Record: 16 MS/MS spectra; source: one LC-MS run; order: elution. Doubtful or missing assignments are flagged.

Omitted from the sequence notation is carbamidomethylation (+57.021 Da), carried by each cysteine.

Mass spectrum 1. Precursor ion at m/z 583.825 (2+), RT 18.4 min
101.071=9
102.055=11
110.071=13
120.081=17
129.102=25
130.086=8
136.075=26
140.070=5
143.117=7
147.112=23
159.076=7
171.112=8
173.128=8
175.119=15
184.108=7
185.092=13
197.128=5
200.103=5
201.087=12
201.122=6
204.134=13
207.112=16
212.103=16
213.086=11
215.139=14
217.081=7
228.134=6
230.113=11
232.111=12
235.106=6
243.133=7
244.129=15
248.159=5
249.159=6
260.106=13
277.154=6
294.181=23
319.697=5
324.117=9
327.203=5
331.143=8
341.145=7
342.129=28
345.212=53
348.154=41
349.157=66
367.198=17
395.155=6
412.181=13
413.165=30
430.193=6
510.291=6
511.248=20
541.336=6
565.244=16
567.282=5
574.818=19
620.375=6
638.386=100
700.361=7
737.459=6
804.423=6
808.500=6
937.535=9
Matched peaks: a1 (101.071), E immonium (102.055), y1-H2O (129.102), y1-NH3 (130.086), internal-AV-CO (143.117), y1 (147.112), internal-AV (171.112), internal-VP (197.128), internal-EA (201.087), b2-H2O (212.103), b2-NH3 (213.086), b2 (230.113), y2 (248.159), internal-VPP (294.181), y6^2 (319.697), y3-H2O (327.203), b3-H2O (341.145), b3-NH3 (342.129), y3 (345.212), b4-H2O (412.181), b4-NH3 (413.165), b4 (430.193), b5-H2O (511.248), y5 (541.336), p-H2O^2 (574.818), y6-H2O (620.375), y6 (638.386), y7 (737.459), b8-H2O (804.423), y8 (808.500), y9 (937.535)
Candidate: QTEAVPPVPTK (0.99)
PTMs: none
Formula: C52H87N13O17
Stretches of unproven order: Q1-T2, P7-V8

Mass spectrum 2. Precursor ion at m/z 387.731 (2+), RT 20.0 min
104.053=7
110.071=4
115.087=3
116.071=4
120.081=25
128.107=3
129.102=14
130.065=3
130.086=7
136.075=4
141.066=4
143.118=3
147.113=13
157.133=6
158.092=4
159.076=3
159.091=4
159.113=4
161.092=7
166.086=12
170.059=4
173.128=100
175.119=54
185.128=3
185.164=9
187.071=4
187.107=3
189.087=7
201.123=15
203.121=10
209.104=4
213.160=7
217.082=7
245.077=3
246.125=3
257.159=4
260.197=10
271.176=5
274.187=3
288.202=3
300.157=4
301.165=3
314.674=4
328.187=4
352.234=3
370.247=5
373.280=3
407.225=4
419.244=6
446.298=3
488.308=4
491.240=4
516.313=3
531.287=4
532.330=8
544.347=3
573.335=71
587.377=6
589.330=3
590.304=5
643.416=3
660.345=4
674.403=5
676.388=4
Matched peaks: M immonium (104.053), y1-H2O (129.102), y1-NH3 (130.086), y1 (147.113), a2 (203.121), y2 (260.197), y3 (373.280), y5 (544.347), y6 (643.416)
Candidate: MVNGLLK (0.90)
PTMs: none
Formula: C34H63N9O9S
Stretches of unproven order: N3-G4

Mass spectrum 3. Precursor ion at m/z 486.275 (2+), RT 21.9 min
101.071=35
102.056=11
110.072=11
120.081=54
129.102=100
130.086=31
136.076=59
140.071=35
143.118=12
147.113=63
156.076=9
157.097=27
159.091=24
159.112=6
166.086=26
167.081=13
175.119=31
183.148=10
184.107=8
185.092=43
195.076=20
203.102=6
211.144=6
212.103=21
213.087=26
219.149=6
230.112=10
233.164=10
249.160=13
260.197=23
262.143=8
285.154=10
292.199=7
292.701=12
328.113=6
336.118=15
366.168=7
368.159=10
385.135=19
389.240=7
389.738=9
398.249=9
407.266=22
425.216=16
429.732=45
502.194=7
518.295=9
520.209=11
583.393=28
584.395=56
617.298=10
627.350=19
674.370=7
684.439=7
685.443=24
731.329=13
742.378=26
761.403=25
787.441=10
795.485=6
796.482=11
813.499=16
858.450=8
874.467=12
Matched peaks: E immonium (102.056), y1-H2O (129.102), y1-NH3 (130.086), y1 (147.113), a2 (183.148), b2 (211.144), y8^2 (429.732), y6 (674.370), y7 (761.403), y8 (858.450)
Candidate: LPSAVEIDK (0.98)
PTMs: none
Formula: C43H74N10O15
Species: Arabidopsis thaliana
Stretches of unproven order: A4-D8

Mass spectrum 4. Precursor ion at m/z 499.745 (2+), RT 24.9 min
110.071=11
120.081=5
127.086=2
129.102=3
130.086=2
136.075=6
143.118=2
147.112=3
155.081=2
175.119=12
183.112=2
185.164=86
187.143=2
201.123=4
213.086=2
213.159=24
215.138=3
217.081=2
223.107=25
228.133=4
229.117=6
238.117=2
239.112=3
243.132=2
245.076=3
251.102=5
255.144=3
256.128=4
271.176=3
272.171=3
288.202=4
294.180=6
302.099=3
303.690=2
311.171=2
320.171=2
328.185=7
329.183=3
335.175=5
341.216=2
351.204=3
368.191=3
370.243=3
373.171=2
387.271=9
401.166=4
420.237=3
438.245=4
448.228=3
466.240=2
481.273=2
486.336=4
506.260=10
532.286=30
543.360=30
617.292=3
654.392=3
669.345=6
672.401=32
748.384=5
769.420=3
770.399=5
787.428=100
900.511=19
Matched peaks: F immonium (120.081), y1-H2O (129.102), y1-NH3 (130.086), Y immonium (136.075), y1 (147.112), a2 (223.107), b2 (251.102), y2 (294.180), y4 (506.260), y5-H2O (617.292), y6 (748.384)
Candidate: SYIEPDFK (0.90)
PTMs: none
Formula: C47H67N9O15
Stretches of unproven order: S1-Y2, I3-E4, P5-D6

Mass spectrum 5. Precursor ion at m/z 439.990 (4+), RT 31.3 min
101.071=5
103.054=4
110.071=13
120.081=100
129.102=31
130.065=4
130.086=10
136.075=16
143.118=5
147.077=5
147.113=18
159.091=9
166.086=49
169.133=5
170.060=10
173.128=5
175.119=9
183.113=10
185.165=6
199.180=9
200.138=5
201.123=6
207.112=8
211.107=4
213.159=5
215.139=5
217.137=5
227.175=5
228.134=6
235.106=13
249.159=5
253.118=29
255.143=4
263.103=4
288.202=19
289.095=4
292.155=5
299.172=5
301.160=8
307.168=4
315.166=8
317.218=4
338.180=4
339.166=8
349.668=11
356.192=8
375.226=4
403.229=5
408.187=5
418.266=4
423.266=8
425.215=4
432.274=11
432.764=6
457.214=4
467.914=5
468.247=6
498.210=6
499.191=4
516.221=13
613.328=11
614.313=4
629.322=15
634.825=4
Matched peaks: H immonium (110.071), F immonium (120.081), y1-H2O (129.102), y1-NH3 (130.086), Y immonium (136.075), y1 (147.113), a2 (199.180), y4-NH3^2 (201.123), b2 (227.175), y3 (317.218), y4 (418.266), y12^3 (467.914), y12^3+i (468.247), b10^2 (634.825)
Candidate: ILEHYRPPFDATAVK (0.90)
PTMs: none
Formula: C82H125N21O22
Species: Arabidopsis thaliana
Stretches of unproven order: H4-D10, A13-V14

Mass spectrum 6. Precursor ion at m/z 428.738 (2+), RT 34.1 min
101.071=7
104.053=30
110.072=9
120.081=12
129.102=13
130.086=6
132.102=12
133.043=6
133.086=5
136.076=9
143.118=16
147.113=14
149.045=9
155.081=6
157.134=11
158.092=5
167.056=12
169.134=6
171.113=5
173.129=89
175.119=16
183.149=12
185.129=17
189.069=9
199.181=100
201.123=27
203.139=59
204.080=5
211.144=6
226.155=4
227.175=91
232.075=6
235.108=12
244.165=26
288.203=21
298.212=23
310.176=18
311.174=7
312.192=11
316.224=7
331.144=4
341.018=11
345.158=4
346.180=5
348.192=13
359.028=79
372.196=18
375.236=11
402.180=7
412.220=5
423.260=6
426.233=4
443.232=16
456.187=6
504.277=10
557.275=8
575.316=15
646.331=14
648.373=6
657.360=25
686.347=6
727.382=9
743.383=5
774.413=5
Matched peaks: y1-NH3 (158.092), y1 (175.119), a2 (183.149), b2 (211.144), y2 (288.203), y6^2 (372.196), y5 (646.331), y6 (743.383)
Candidate: LPGWDLR (0.85)
PTMs: none
Formula: C40H61N11O10
Stretches of unproven order: G3-D5

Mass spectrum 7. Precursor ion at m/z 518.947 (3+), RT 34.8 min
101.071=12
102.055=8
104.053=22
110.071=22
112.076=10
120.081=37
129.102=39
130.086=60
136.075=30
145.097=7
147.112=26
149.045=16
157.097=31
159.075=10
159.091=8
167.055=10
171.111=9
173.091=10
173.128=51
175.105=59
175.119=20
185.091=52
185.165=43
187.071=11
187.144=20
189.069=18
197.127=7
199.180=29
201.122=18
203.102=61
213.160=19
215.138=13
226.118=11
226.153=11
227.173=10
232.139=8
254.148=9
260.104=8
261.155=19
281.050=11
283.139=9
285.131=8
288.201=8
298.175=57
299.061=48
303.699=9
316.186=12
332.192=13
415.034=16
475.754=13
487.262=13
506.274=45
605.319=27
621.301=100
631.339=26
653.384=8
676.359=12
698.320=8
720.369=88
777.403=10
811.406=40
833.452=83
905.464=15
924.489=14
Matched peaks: Q immonium (101.071), E immonium (102.055), H immonium (110.071), F immonium (120.081), y1-H2O (129.102), y1-NH3 (130.086), y1 (147.112), a2 (199.180), b2 (227.173), y2 (261.155), y3 (332.192), y6 (631.339), b7 (811.406), b8 (924.489)
Candidate: LIFHGDQILGEANK (0.90)
PTMs: none
Formula: C70H111N19O21
Stretches of unproven order: F3-Q7, L9-E11
Likely co-fragmented peptide: TTLVDSMLR [z=2] - y1 (175.119), b2 (203.102), y2 (288.201), b3 (316.186), y4 (506.274), y5 (621.301), y6 (720.369), y7 (833.452)

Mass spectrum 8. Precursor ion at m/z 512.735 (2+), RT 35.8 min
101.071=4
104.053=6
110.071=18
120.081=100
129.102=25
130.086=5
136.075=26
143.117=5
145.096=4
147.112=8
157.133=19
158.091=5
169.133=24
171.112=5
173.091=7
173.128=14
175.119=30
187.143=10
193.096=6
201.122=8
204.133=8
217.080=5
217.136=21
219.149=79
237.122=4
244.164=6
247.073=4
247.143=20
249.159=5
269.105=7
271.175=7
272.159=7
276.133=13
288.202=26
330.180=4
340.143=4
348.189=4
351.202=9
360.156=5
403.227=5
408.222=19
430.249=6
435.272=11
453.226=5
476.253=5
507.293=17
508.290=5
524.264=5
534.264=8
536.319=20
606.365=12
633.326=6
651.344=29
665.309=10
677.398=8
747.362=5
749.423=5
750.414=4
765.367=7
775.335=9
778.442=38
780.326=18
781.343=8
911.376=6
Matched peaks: M immonium (104.053), y1-NH3 (158.091), y1 (175.119), a2 (217.136), b3 (360.156), y4 (534.264), y5 (665.309), y6 (780.326), y7 (911.376)
Candidate: LMDMLMDR (0.90)
PTMs: none
Formula: C41H73N11O13S3
Stretches of unproven order: L5-D7
Likely co-fragmented peptide: FVTAVVGFGK [z=2] - y1 (147.112), y2 (204.133), b2 (247.143), b3 (348.189), y3 (351.202), y4 (408.222), y5 (507.293), y7 (677.398), y8 (778.442)

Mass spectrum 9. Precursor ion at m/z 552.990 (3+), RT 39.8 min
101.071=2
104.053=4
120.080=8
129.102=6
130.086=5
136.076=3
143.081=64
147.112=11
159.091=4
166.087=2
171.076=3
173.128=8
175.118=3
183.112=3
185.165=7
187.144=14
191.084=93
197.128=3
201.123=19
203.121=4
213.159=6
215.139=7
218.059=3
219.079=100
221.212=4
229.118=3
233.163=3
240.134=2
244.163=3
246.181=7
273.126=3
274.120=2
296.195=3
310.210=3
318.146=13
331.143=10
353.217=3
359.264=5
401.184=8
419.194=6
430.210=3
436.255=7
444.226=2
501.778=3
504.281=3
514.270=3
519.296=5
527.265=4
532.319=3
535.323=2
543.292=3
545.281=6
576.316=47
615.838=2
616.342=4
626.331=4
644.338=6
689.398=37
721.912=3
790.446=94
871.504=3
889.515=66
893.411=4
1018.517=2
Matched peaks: y1-H2O (129.102), y1-NH3 (130.086), Y immonium (136.076), y1 (147.112), a2 (187.144), b2-H2O (197.128), b2 (215.139), b3-H2O (310.210), y4 (504.281), y11^2 (615.838), y13^2 (721.912), y9 (1018.517)
Candidate: LTLVLVSDKPSPPYK (0.80); else ITLVLVSDKPSPPYK (0.10)

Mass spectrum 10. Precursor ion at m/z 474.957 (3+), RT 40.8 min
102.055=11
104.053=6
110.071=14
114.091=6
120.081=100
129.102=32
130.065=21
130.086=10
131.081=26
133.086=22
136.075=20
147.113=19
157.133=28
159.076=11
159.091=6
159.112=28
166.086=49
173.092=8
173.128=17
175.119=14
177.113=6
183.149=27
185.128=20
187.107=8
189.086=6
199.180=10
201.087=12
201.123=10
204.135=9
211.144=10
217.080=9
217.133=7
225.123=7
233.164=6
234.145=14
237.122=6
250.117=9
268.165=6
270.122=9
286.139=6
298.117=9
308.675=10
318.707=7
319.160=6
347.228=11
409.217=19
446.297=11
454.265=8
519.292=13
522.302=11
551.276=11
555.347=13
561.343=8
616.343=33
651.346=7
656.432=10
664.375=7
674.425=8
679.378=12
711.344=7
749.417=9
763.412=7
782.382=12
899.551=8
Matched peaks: a1 (102.055), y1-H2O (129.102), y1-NH3 (130.086), y1 (147.113), a2 (173.092), b2 (201.087), y2 (234.145), y3 (347.228), y4 (446.297), y10^2 (555.347), y6 (656.432), b7-H2O (749.417), y8 (899.551)
Candidate: EAIPIKDPLVLSK (0.90)
PTMs: none
Formula: C66H115N15O19
Stretches of unproven order: E1-A2, P4-I5, K6-D7, P8-L9

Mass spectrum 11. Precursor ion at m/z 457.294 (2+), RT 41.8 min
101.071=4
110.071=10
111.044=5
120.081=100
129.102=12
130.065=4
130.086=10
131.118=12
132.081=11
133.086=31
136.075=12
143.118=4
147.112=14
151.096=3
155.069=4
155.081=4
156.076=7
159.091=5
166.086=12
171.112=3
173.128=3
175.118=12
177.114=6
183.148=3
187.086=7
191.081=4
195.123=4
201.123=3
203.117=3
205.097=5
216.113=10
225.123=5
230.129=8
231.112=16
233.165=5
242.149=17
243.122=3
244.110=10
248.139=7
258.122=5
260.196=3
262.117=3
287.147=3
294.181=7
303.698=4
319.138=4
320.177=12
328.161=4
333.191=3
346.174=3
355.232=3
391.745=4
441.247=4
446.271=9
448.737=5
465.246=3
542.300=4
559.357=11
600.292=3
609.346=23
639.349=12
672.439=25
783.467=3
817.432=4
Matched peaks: Q immonium (101.071), y1 (175.118), b2-NH3 (225.123), b2 (242.149), b3 (355.232), y7-H2O^2 (391.745), y4 (446.271), y5 (559.357), y6 (672.439), y7-NH3 (783.467)
Candidate: LQLLSALR (0.95)
PTMs: none
Formula: C41H76N12O11
Stretches of unproven order: L1-Q2, S5-L7

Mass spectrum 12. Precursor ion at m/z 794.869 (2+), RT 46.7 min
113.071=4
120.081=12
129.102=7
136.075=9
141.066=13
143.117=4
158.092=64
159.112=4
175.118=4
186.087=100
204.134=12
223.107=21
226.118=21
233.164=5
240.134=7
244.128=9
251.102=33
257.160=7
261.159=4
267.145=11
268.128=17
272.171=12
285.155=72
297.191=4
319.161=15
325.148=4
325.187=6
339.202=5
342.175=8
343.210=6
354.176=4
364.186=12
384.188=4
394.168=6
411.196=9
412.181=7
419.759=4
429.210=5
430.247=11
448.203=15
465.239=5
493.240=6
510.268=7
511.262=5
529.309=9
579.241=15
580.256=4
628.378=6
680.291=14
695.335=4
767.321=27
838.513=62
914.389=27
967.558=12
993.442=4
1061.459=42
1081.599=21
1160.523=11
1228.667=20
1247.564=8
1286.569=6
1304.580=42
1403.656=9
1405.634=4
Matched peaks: F immonium (120.081), y1-H2O (129.102), a2 (158.092), b2 (186.087), y2 (204.134), internal-VGS-H2O (226.118), internal-VGS (244.128), a3 (257.160), b3-H2O (267.145), b3-NH3 (268.128), b3 (285.155), y3 (319.161), b4-NH3 (325.148), b4 (342.175), b5-H2O (411.196), b5-NH3 (412.181), b5 (429.210), y4 (448.203), b6-H2O (510.268), y5 (579.241), y6 (680.291), y7 (767.321), y8 (914.389), y9 (1061.459), y10 (1160.523), y11 (1247.564), y12-H2O (1286.569), y12 (1304.580), y13 (1403.656)
Candidate: NAVGSVFFSTMEDGK (0.99)
PTMs: none
Formula: C69H105N17O24S
Species: Arabidopsis thaliana
Stretches of unproven order: N1-A2, G14-K15

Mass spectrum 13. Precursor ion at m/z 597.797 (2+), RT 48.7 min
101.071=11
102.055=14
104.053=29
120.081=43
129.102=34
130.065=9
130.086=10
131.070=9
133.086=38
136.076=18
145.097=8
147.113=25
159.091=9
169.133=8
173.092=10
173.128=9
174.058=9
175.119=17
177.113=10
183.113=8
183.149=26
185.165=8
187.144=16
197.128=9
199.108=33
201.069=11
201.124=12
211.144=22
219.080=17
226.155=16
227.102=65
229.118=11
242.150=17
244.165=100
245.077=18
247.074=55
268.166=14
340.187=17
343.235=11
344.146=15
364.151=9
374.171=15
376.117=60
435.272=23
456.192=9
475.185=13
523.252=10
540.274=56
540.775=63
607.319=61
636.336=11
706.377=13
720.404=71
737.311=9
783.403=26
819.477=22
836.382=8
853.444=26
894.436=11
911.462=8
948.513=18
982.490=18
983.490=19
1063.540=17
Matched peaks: E immonium (102.055), M immonium (104.053), F immonium (120.081), y1 (175.119), a2 (219.080), b2 (247.074), internal-DEV (344.146), b3 (376.117), y3 (435.272), b4 (475.185), y5 (607.319), y6 (720.404), y7 (819.477), y8 (948.513), y9 (1063.540)
Candidate: MDEVIGDFLR (0.99)
PTMs: none
Formula: C52H83N13O17S
Stretches of unproven order: G6-D7, F8-L9

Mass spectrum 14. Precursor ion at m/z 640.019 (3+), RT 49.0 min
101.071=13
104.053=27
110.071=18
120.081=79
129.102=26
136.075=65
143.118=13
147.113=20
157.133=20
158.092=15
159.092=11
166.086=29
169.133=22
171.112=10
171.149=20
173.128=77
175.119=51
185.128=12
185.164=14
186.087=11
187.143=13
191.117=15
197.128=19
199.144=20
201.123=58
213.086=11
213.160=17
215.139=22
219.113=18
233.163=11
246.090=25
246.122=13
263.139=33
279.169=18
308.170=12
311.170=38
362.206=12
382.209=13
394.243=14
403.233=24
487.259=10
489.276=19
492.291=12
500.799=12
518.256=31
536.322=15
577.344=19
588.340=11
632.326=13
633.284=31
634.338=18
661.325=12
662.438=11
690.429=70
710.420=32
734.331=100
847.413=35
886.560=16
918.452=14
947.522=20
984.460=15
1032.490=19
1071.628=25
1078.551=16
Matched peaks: H immonium (110.071), y1-NH3 (158.092), a2 (171.149), y1 (175.119), b2 (199.144), internal-LHG (308.170), internal-PVN (311.170), internal-PVNA (382.209), b8^2 (394.243), y3 (403.233), b10-NH3^2 (492.291), b10^2 (500.799), y4 (518.256), b11^2 (536.322), b6 (577.344), y5 (633.284), p-NH3^3 (634.338), a7 (662.438), b7 (690.429), y6 (734.331), y7 (847.413), y8 (918.452), y9 (1032.490), b11 (1071.628)
Candidate: VVALHGIPVNAITDDIDR (0.99)
PTMs: none
Formula: C84H140N24O27
Stretches of unproven order: A3-G6, I16-D17

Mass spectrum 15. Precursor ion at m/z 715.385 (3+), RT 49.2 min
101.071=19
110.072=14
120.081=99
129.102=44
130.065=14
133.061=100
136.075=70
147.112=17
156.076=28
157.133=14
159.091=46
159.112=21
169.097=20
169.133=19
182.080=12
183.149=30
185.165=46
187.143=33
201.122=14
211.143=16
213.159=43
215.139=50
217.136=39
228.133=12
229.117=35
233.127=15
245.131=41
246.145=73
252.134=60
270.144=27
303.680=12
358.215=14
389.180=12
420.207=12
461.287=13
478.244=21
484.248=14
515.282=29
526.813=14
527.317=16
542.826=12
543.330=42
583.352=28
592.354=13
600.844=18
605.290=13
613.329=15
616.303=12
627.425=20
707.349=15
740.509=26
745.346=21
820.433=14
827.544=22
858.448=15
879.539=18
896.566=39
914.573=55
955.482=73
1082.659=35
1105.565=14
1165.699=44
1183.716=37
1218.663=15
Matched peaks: Q immonium (101.071), F immonium (120.081), Y immonium (136.075), a2 (157.133), y8^2 (478.244), y5 (616.303), y6 (745.346), y8 (955.482)
Candidate: AIKPLVEQYFPIETENPR (0.90)
PTMs: none
Formula: C99H154N24O29
Stretches of unproven order: A1-F10, P11-I12, T14-R18

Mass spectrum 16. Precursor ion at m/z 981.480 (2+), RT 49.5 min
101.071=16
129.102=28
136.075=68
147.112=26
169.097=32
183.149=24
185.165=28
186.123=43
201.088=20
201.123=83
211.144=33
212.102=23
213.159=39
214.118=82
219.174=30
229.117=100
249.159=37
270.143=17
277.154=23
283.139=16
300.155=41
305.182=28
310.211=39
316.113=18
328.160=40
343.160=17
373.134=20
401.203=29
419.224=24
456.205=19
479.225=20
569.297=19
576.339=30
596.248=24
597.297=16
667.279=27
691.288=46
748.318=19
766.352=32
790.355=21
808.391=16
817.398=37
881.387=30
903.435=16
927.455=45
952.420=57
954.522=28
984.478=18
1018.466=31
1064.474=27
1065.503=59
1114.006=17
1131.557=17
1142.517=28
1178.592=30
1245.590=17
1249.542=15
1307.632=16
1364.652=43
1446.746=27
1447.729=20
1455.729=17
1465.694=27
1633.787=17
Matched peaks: y1-H2O (129.102), y1 (147.112), a2 (186.123), b2 (214.118), internal-PAT (270.143), internal-NPA (283.139), internal-GEI (300.155), y3 (305.182), b3 (328.160), internal-TGEI (401.203), internal-PATGE (456.205), b5-NH3 (479.225), y5 (596.248), b6 (597.297), y6 (667.279), y7 (766.352), y16-H2O^2 (808.391), y16^2 (817.398), y8 (881.387), y9 (952.420), y10 (1065.503), y11 (1178.592), y12 (1307.632), y13 (1364.652), y14 (1465.694), y16 (1633.787)
Candidate: VNNPATGEIIADVACMGTK selected as M+1 (0.90)
PTMs: only the fixed ones
Formula: C81H137N23O29S2
Stretches of unproven order: V1-N2, P4-A5, C15-M16, G17-T18

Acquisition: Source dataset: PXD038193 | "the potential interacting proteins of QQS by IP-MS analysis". Sample organism: Arabidopsis thaliana. Sample details: material: anthers; time: flower stage 12-15; genotype: QQS overexpression (35S:QQS-Flag); extract: anti-FLAG immunoprecipitation. Proteolysis was carried out with trypsin. Instrument and fragmentation method: LTQ, HCD.